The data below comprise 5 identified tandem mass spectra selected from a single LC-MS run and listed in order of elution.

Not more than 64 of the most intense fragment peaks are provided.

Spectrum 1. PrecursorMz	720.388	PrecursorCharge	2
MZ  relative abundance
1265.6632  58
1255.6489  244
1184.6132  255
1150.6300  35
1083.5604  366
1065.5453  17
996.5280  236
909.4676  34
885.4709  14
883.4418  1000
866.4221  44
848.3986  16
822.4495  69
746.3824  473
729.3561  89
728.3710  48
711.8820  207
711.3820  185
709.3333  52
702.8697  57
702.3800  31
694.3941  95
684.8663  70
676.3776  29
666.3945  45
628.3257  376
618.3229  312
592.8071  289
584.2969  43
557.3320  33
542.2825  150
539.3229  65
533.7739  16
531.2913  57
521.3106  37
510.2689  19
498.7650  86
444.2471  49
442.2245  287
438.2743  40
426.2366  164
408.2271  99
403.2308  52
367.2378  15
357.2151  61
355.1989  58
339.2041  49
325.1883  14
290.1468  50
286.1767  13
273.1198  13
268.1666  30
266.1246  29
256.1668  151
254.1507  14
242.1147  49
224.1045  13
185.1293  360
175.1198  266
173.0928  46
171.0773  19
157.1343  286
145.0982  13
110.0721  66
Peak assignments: y1 +R 175.12; y2 +D 290.15; y3 +L 403.23; y4 +Q 531.29; y5 +S 618.32; y6 +Q 746.38; y7 +H 883.44; y7²⁺ 442.22; y8 +I 996.53; y8²⁺ 498.77; y9 +S 1083.56; y9²⁺ 542.28; y10 +T 1184.61; y10²⁺ 592.81; y11 +A 1255.65; y11²⁺ 628.33; y12²⁺ +L 684.87; b2 +AL 185.13; b3 +A 256.17; b4 +T 357.22; b5 +S 444.25; b6 +I 557.33; b7 +H 694.39; b8 +Q 822.45; b11 +SQL 1150.63; b12 +D 1265.66; y2-NH3 273.12; y6-H2O 728.37; y6-NH3 729.36; y7-NH3 866.42; y9-H2O 1065.55; y9-NH3²⁺ 533.77; y10-NH3²⁺ 584.30; b4-H2O 339.20; b5-H2O 426.24; b6-H2O 539.32; b7-H2O 676.38; b10-H2O²⁺ 510.27; a2 157.13; a7 666.39; p-H2O²⁺ 711.38; internal AT-CO 145.10; internal AT 173.09; internal HQ 266.12; internal LAT-H2O 268.17; internal LAT 286.18; H immonium 110.07; p-H2O²⁺ 13C 711.88
Shortlist:
1. ALATSIHQSQLDR | 99%
Share of listed intensity explained: 93%; Species: Homo sapiens; Measured neutral mass: 1438.761 Da; Stretches of unproven order: none

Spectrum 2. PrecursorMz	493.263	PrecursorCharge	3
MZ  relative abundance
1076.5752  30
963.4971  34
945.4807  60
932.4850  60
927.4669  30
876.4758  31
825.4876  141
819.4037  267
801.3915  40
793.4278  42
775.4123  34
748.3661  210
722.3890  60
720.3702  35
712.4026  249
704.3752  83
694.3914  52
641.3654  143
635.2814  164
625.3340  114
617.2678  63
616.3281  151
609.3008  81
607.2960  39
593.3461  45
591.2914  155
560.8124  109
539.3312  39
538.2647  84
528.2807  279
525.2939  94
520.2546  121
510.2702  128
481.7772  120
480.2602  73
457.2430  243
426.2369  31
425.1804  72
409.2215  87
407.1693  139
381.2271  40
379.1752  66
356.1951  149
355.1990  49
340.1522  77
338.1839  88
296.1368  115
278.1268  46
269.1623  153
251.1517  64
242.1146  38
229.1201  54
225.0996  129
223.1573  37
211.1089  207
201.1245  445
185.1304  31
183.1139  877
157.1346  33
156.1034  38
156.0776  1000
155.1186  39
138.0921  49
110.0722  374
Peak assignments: y1 +H 156.08; y2 +I 269.16; y3 +S 356.20; y4 +T 457.24; y5 +A 528.28; y6 +L 641.37; y7 +A 712.40; y8 +L 825.49; y9²⁺ +H 481.78; y10²⁺ +S 525.29; y11²⁺ +A 560.81; y12²⁺ +E 625.33; b2 +EV 229.12; y2-H2O 251.15; y3-H2O 338.18; y5-H2O 510.27; y7-H2O 694.39; y12-H2O²⁺ 616.33; b2-H2O 211.11; b3-H2O 340.15; b6-H2O 635.28; b7-H2O 748.37; b8-H2O 819.40; b9-H2O 932.49; a2 201.12; internal LA-CO 157.13; internal LA 185.13; internal SH 225.10; internal ASH-H2O 278.13; internal ASH 296.14; internal ASHL 409.22; internal EASH 425.18; H immonium 110.07
Shortlist:
1. EVEASHLALATSIH | 99%
Share of listed intensity explained: 69%; Species: Homo sapiens; Measured neutral mass: 1476.767 Da; Stretches of unproven order: E1-V2

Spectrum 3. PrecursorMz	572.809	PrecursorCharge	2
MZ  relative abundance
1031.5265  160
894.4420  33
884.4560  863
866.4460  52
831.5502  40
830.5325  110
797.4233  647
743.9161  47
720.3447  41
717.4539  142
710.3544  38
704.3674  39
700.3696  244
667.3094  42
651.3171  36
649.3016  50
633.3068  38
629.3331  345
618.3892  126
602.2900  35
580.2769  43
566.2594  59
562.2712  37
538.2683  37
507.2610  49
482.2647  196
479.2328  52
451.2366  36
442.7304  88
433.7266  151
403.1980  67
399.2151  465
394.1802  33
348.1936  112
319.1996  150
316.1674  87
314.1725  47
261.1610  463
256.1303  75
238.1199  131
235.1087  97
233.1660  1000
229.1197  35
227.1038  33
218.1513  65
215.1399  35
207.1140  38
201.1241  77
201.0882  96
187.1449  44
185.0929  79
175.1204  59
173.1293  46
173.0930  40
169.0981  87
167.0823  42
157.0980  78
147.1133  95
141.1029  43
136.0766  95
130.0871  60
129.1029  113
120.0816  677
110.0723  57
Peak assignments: y1 +K 147.11; y2 +A 218.15; y3 +T 319.20; y4 +Y 482.26; y5 +F 629.33; y6 +A 700.37; y7 +P 797.42; y7²⁺ 399.22; y8 +S 884.46; y8²⁺ 442.73; y9 +F 1031.53; b2 +LF 261.16; b3 +S 348.19; y1-H2O 129.10; y1-NH3 130.09; y2-NH3 201.12; y8-H2O 866.45; y8-H2O²⁺ 433.73; y9-H2O²⁺ 507.26; a2 233.17; internal PA-CO 141.10; internal SP-CO 157.10; internal SP-H2O 167.08; internal PA 169.10; internal TA 173.09; internal SP 185.09; internal FS-CO 207.11; internal FS 235.11; internal SPA-H2O 238.12; internal SPA 256.13; internal PAF 316.17; internal FSPA 403.20; internal PAFY 479.23; internal PAFYT 580.28; internal PAFYTA 651.32; F immonium 120.08; Y immonium 136.08
Shortlist:
1. LFSPAFYTAK | 99%
Share of listed intensity explained: 83%; Species: Homo sapiens; Measured neutral mass: 1143.603 Da; Stretches of unproven order: none

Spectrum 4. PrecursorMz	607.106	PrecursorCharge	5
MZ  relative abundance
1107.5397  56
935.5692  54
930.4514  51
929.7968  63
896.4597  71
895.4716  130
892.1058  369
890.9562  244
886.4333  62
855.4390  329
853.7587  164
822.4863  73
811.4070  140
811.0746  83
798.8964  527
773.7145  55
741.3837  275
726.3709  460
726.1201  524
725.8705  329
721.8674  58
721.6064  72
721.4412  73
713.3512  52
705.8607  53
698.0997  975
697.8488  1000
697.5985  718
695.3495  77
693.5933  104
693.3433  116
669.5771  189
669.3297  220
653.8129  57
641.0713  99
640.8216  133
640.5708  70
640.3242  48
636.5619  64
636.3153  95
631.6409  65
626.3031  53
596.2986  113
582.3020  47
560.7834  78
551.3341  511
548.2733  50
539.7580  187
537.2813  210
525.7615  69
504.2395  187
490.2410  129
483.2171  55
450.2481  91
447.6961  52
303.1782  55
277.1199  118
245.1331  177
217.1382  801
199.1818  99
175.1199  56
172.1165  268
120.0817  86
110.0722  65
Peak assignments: y1 +R 175.12; y2 +Q 303.18; y3 +F 450.25; y4 +S 537.28; y6 +SA 695.35; y8 +LS 895.47; y10 +PD 1107.54; y12²⁺ +FR 705.86; y13²⁺ +A 741.38; y14²⁺ +D 798.90; y15²⁺ +I 855.44; y16²⁺ +A 890.96; y21³⁺ 811.07; y22³⁺ +Q 853.76; y23³⁺ +D 892.11; y24³⁺ +L 929.80; b2 +ML 245.13; b10²⁺ 626.30; a2 217.14; internal DAFR 490.24; H immonium 110.07; F immonium 120.08; y21³⁺ 13C 811.41
Shortlist:
1. MLLDQNNREHAIDAFRPDLSSASFQR | 99%
Share of listed intensity explained: 35%; Species: Homo sapiens; Measured neutral mass: 3030.494 Da; Stretches of unproven order: M1-L2, N6-H10, F15-R16, P17-D18, L19-S20, S21-A22

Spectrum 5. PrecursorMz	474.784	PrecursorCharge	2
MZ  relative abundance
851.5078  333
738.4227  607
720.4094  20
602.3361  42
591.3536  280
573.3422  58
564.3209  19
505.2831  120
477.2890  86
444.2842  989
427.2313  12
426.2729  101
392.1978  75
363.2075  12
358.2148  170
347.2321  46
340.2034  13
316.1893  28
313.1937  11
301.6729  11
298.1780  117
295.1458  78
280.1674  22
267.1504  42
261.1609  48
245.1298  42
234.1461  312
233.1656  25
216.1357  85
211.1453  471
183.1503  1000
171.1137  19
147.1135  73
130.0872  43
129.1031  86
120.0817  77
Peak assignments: y1 +K 147.11; y2 +S 234.15; y3 +L 347.23; y4 +P 444.28; y5 +F 591.35; y6 +F 738.42; y7 +L 851.51; b2 +PL 211.15; b3 +F 358.21; b4 +F 505.28; b5 +P 602.34; y1-H2O 129.10; y1-NH3 130.09; y2-H2O 216.14; y4-H2O 426.27; y5-H2O 573.34; y6-H2O 720.41; b3-H2O 340.20; a2 183.15; a4 477.29; internal LF-CO 233.17; internal FP 245.13; internal LF 261.16; internal FF-CO 267.15; internal PLS-H2O 280.17; internal FF 295.15; internal PLS 298.18; internal FFP 392.20; F immonium 120.08
Shortlist:
1. PLFFPLSK | 99%
Share of listed intensity explained: 98%; Species: Homo sapiens; Measured neutral mass: 947.553 Da; Stretches of unproven order: none

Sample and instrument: Organism of origin: Homo sapiens. Precursors were fragmented using HCD.